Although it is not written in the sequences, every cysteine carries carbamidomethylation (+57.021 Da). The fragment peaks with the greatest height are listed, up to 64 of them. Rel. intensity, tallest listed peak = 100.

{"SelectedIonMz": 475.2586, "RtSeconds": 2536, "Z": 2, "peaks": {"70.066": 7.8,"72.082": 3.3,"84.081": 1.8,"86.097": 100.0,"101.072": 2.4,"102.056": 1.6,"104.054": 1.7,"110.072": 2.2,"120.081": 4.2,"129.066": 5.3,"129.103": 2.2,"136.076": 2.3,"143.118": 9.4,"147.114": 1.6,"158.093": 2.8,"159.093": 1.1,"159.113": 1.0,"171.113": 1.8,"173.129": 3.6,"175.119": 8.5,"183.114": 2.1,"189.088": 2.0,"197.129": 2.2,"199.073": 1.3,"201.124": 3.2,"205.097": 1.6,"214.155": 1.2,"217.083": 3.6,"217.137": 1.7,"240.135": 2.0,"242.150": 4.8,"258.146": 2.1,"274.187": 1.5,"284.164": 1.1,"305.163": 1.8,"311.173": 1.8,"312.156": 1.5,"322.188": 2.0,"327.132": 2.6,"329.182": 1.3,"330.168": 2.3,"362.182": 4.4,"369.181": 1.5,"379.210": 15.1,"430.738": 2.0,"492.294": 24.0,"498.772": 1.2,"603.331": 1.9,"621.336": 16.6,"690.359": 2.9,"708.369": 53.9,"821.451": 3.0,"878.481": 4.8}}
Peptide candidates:
1. AGLSELGFR (99%)
Formula: C42H68N12O13 | Error: -0.2 ppm | Bond coverage: 8 of 8 | Protein: Alpha-1,4 glucan phosphorylase (FUG_LOCUS187870, A0A4E9E8P4) | Protein positions: 162-170 | Taxon: Gibberella zeae | Precursor neutral mass: 948.503 Da
Assigned peaks: 86.097 immonium L/I, 101.072 a2, 102.056 immonium E, 120.081 immonium F, 129.066 b2, 143.118 internal GL-CO, 158.093 y1-NH3, 171.113 internal GL, 173.129 internal LS-CO, 175.119 y1, 183.114 internal LS-H2O, 189.088 internal SE-CO, 199.073 internal SE-H2O, 201.124 internal LS, 205.097 internal GF, 214.155 a3, 217.083 internal SE, 240.135 internal GLS-H2O, 242.150 b3, 258.146 internal GLS, 305.163 y2-NH3, 311.173 y5^2, 312.156 internal LSE-H2O, 322.188 y2, 329.182 b4, 330.168 internal LSE, 362.182 y3-NH3, 379.210 y3, 430.738 y8-H2O^2, 492.294 y4, 603.331 y5-H2O, 621.336 y5, 690.359 y6-H2O, 708.369 y6, 821.451 y7, 878.481 y8

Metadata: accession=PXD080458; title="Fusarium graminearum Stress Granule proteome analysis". Organism: Fusarium graminearum. Experimental condition: extract: stress granule-enriched fraction. Proteolysis was carried out with trypsin. Tandem mass spectra were obtained on Q Exactive.